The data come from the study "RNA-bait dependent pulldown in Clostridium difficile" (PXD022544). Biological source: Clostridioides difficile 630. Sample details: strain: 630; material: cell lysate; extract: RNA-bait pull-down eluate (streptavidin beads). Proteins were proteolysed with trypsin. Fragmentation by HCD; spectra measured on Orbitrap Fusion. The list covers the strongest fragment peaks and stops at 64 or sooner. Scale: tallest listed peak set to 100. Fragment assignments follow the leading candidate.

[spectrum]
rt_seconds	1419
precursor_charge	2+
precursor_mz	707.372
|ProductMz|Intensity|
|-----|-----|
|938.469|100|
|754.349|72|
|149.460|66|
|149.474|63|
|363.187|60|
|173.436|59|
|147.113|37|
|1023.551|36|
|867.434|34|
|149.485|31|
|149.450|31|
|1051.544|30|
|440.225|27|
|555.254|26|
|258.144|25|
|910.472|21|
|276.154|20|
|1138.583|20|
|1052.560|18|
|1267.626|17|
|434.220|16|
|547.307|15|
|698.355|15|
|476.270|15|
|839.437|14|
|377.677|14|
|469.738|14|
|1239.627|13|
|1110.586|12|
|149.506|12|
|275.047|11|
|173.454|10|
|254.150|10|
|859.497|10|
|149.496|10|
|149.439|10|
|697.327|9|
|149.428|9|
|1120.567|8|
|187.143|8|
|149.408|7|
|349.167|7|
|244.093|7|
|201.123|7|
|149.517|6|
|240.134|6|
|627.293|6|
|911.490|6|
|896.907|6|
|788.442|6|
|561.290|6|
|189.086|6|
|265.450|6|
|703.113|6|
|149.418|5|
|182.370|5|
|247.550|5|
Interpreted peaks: {"y1": 147.11, "y2": 276.15, "y3": 363.19, "y4": 476.27, "y5": 547.31, "y8": 788.44, "y9": 859.50, "b4": 440.23, "b5": 555.25, "b7": 697.33, "b7^2": 349.17, "b8": 754.35, "b8^2": 377.68, "b9": 867.43, "b9^2": 434.22, "b10": 938.47, "b10^2": 469.74, "b11": 1051.54, "b12": 1138.58, "b13": 1267.63, "y2-18": 258.14, "b12-18": 1120.57, "a9": 839.44, "a10": 910.47, "a11": 1023.55, "a12": 1110.59, "a13": 1239.63, "precursor-18^2": 698.36, "IS internal": 201.12}
Best hit: [Delta:H(2)C(2)]-RAADDAAGLAISEK (prob. 50%); alternatively other (prob. 50%)
Neutral mass: 1412.729 Da